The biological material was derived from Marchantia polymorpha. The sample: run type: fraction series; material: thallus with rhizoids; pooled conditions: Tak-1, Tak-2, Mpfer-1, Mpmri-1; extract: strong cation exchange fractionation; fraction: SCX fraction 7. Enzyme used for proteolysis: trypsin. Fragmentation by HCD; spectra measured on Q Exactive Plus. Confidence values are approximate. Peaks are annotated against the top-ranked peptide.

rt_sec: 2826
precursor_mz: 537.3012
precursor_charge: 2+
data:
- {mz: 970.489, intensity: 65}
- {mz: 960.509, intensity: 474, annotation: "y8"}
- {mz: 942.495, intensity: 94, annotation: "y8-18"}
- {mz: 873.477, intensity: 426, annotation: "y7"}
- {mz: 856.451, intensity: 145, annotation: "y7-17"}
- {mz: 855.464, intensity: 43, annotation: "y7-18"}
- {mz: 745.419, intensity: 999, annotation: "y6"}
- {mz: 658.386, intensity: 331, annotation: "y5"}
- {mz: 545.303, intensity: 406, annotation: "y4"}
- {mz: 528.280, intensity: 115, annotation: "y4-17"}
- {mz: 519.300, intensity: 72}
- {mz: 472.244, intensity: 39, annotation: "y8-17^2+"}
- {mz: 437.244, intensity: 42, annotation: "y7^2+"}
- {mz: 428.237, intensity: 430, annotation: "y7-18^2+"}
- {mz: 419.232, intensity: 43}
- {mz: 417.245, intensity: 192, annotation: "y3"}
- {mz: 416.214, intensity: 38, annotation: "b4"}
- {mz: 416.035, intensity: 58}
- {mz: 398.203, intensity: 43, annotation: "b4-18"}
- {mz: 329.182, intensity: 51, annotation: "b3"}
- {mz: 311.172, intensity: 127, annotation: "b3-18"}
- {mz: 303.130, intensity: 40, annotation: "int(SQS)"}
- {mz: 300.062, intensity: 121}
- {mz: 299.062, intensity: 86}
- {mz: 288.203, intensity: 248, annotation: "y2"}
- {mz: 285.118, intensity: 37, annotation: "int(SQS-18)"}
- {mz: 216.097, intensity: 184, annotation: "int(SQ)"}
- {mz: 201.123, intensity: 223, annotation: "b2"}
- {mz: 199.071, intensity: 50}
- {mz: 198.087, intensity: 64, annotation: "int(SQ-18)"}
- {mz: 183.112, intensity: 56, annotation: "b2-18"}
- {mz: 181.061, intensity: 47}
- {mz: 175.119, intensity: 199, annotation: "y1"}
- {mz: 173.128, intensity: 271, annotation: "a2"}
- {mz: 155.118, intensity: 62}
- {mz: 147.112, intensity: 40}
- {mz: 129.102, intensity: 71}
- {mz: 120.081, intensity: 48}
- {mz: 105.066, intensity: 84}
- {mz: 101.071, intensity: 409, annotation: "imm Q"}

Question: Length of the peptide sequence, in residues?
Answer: 9 residues long.

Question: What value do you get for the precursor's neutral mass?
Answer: 1072.588 Da, from (m/z − 1.00728) × 2.

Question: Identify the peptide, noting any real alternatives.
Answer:
1. LSQSLQELR, near certain